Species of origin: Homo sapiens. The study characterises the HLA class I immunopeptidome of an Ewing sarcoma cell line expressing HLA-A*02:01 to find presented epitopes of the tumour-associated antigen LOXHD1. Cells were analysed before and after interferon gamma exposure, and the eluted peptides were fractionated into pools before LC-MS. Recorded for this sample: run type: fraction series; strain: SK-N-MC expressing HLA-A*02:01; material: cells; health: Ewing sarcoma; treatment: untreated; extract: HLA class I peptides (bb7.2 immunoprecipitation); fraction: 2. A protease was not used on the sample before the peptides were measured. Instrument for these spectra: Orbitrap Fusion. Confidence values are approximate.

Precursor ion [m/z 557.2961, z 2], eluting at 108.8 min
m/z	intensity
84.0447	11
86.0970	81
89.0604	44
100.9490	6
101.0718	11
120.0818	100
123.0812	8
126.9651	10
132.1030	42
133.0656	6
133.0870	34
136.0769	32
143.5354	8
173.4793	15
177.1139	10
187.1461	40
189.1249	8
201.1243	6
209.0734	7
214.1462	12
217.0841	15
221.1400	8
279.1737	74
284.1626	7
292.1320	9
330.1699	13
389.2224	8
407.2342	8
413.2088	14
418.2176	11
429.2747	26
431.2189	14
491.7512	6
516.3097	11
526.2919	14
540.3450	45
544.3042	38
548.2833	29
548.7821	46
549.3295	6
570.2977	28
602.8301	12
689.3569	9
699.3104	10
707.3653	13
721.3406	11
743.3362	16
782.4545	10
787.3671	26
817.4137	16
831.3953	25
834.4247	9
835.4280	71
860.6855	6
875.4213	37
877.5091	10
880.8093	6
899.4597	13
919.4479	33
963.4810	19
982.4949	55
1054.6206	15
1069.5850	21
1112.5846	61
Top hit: TLSEIYQFL (confidence 0.99)
Modifications: none | Monoisotopic mass: 1112.5754 Da | Mass error: +2.0 ppm | Cleavages seen: 6 of 8 | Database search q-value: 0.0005 | Measured neutral mass: 1112.578 Da
Peak assignments: 84.04 = imm(E-H2O), 86.10 = imm(L/I), 101.07 = imm(Q), 120.08 = imm(F), 132.10 = y1, 136.08 = imm(Y), 187.15 = a2, 201.12 = LS internal, 217.08 = SE internal, 279.17 = y2, 284.16 = b3-H2O, 292.13 = YQ internal, 330.17 = LSE internal, 389.22 = y3-H2O, 407.23 = y3, 413.21 = b4-H2O, 431.22 = b4, 516.31 = a5, 526.29 = b5-H2O, 544.30 = b5, 548.78 = parent-NH3²⁺, 570.30 = y4, 689.36 = b6-H2O, 707.37 = b6, 817.41 = b7-H2O, 835.43 = b7, 899.46 = y7, 982.49 = b8